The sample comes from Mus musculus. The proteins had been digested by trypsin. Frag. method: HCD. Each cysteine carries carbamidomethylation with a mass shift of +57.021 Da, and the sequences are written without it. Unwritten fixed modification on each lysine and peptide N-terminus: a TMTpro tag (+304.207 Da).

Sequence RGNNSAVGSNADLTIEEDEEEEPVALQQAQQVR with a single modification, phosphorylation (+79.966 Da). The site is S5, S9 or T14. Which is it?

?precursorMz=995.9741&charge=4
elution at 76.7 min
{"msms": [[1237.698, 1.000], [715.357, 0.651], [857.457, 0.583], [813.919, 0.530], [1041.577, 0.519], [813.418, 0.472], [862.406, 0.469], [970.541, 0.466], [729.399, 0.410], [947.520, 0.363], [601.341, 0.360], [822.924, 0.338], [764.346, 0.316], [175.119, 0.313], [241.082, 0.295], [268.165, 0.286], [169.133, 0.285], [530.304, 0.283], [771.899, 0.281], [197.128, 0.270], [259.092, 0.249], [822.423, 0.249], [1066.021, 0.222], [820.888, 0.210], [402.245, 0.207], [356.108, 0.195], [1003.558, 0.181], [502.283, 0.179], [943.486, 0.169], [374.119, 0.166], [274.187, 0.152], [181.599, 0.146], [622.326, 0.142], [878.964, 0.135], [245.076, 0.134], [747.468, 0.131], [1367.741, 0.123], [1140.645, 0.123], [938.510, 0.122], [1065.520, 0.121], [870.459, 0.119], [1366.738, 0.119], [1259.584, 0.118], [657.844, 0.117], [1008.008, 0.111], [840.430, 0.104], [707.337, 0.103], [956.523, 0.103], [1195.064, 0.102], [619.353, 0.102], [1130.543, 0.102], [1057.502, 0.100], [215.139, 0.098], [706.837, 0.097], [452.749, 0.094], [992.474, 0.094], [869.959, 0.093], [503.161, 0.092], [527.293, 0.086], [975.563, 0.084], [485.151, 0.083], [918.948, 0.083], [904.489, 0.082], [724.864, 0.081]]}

The modified site is S9, giving RGNNSAVGS(ph)NADLTIEEDEEEEPVALQQAQQVR. Placement on S9 fits b6(2+) at 452.749, b7(2+) at 502.283 and b7 at 1003.558; placement on S5 does not. Compatible with b11(2+) at 706.837, b12(2+) at 764.346 and b13(2+) at 820.888: S9. Not compatible: T14.

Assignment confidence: confident, 99%
Peak assignments:
ion	m/z
PV-CO internal	169.13
y1	175.12
PV internal	197.13
LT internal	215.14
EE-H2O internal	241.08
ED internal	245.08
EE internal	259.09
PVA internal	268.17
y2	274.19
EED-H2O internal	356.11
EED internal	374.12
y3	402.25
b6(2+)	452.75
b7(2+)	502.28
EEDE internal	503.16
y4	530.30
y5	601.34
y11(2+)	619.35
b10-H3PO4(2+)	622.33
b11-H3PO4(2+)	657.84
b11(2+)	706.84
b11(2+) isotope	707.34
b12-H3PO4(2+)	715.36
y6	729.40
b12(2+)	764.35
b13-H3PO4(2+)	771.90
b13(2+)	820.89
b14-H3PO4(2+)	822.42
b14-H3PO4(2+) isotope	822.92
y7-NH3	840.43
y7	857.46
b14-H2O(2+)	862.41
b15-H3PO4(2+)	878.96
b6	904.49
b15-H2O(2+)	918.95
b16-H3PO4(2+)	943.49
y8	970.54
a7	975.56
b16(2+)	992.47
b7	1003.56
b17-H3PO4(2+)	1008.01
y9	1041.58
b18-H3PO4(2+)	1065.52
b18-H3PO4(2+) isotope	1066.02
y10	1140.65
y11	1237.70
y12	1366.74
y12 isotope	1367.74